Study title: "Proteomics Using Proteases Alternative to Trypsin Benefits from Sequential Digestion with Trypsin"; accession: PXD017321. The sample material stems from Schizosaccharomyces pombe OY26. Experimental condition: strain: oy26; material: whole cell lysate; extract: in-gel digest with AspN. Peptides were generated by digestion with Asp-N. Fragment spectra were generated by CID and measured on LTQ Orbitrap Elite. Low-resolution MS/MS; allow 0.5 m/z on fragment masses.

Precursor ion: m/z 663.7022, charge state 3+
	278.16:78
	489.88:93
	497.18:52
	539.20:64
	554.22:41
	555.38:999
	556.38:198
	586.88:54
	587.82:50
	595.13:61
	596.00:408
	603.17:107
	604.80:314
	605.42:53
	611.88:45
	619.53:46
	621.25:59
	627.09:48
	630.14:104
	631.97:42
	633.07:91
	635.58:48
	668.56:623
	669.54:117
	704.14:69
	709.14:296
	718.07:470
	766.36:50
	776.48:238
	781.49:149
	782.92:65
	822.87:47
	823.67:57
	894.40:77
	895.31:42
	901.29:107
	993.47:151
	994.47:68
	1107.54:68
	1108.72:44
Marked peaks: 278.16: y5^2, 489.88: y9-18^2, 497.18: b9^2, 554.22: b10^2, 555.38: y5, 556.38: y5+i, 596.00: b11-18^2, 604.80: b11^2, 668.56: y6, 669.54: y6+i, 709.14: b13-18^2, 718.07: b13^2, 781.49: y7, 822.87: b15^2, 894.40: b8, 895.31: b8+i, 901.29: b16^2, 993.47: b9, 994.47: b9+i, 1107.54: b10, 1108.72: b10+i
Candidate sequences:
#1 DEARFFGAVNTIIPIRIG (confidence 99%)
PTMs: none | Monoisotopic mass: 1988.0843 Da | Error: +0.2 ppm | Cleavages seen: 8 of 17 | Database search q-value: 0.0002 | Measured neutral mass: 1988.085 Da